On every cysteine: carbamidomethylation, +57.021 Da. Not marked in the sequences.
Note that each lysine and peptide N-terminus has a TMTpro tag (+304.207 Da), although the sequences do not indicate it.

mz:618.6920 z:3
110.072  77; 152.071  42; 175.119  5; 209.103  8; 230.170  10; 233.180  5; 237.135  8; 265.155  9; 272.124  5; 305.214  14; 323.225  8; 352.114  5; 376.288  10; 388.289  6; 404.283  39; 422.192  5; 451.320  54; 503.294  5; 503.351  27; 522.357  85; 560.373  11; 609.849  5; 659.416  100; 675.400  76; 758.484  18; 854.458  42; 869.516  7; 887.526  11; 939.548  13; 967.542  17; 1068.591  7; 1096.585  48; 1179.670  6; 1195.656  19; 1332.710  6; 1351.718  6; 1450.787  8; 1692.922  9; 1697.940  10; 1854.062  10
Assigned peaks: nothing assigned
Putative IDs: unassigned

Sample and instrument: Material from Python bivittatus was analysed. Sample details: material: heart ventricle tissue; mixed: pooled feeding timepoints (TMT multiplex). Cleavage enzyme: trypsin. The data come from Q Exactive HF-X. Note that fragments of known charge are reported as if singly charged.